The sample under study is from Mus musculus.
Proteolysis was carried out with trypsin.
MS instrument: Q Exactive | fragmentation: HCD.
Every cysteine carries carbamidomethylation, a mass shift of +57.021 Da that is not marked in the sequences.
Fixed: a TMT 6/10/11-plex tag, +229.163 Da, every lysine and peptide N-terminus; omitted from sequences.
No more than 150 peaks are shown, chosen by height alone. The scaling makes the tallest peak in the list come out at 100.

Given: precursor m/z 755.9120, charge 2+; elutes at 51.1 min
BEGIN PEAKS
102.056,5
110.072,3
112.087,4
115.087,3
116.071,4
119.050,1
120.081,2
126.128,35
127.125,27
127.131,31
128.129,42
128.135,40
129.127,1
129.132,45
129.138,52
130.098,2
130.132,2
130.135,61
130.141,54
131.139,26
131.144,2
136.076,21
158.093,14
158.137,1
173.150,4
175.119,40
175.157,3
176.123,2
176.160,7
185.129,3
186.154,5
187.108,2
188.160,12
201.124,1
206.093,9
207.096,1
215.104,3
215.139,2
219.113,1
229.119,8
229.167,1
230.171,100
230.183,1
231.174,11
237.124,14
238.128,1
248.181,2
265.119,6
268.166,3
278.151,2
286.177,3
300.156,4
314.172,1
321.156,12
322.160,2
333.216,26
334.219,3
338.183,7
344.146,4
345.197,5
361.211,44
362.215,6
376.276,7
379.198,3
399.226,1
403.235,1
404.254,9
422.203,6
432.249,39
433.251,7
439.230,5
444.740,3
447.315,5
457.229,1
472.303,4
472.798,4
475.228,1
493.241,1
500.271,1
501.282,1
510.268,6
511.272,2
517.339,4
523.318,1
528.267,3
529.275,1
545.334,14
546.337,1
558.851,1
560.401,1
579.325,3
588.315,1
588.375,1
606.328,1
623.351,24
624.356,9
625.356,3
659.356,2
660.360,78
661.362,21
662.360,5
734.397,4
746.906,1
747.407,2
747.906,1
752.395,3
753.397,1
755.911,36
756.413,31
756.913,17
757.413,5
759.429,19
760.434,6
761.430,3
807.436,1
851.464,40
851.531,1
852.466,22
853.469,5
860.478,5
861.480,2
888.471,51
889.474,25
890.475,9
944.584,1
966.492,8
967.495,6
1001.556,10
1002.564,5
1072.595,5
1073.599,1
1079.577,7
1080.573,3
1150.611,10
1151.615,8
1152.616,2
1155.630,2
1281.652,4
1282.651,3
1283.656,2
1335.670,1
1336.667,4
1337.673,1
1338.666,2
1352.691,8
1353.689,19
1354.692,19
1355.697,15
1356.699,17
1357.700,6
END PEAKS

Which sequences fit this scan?
1. MALDVEIATYR | 0.99

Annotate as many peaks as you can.
102.06,imm(E)
112.09,imm(R-NH3)
126.13,reporter
127.13,reporter
127.13,reporter
128.13,reporter
128.14,reporter
129.13,reporter
129.13,reporter
129.14,reporter
130.13,reporter
130.14,reporter
130.14,reporter
131.14,reporter
131.14,reporter
136.08,imm(Y)
158.09,y1-NH3
175.12,y1
176.12,y1 M+1
185.13,int. AL
187.11,int. DV-CO
201.12,int. LD-CO
215.10,int. DV
229.12,int. LD
230.17,cleaved tag
231.17,cleaved tag M+1
237.12,int. TY-CO
238.13,int. TY-CO M+1
265.12,int. TY
268.17,int. IAT-H2O
286.18,int. IAT
300.16,int. ALD
314.17,int. EIA
321.16,y2-NH3
322.16,y2-NH3 M+1
333.22,a1
334.22,a1 M+1
338.18,y2
344.15,int. DVE
361.21,b1
362.22,b1 M+1
399.23,int. ALDV
404.25,a2
422.20,y3-NH3
432.25,b2
433.25,b2 M+1
439.23,y3
457.23,int. LDVE
493.24,y4-NH3
510.27,y4
511.27,y4 M+1
517.34,a3
545.33,b3
546.34,b3 M+1
606.33,y5-NH3
623.35,y5
624.36,y5 M+1
625.36,y5 M+2
660.36,b4
661.36,b4 M+1
662.36,b4 M+2
746.91,precursor-H2O++
747.41,precursor-H2O++ M+1
747.91,precursor-H2O++ M+2
752.40,y6
753.40,y6 M+1
755.91,precursor++
756.41,precursor++ M+1
756.91,precursor++ M+2
757.41,precursor++ M+3
759.43,b5
760.43,b5 M+1
851.46,y7
852.47,y7 M+1
853.47,y7 M+2
860.48,a6
861.48,a6 M+1
888.47,b6
889.47,b6 M+1
890.48,b6 M+2
966.49,y8
967.50,y8 M+1
1001.56,b7
1002.56,b7 M+1
1072.60,b8
1073.60,b8 M+1
1079.58,y9
1080.57,y9 M+1
1150.61,y10
1151.62,y10 M+1
1152.62,y10 M+2
1155.63,b9-H2O

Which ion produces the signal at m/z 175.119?
That's y1 at m/z 175.119, in other words the last residue (R), charge 1+.

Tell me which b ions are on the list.
b1, b2, b3, b4, b5, b6, b7 and b8.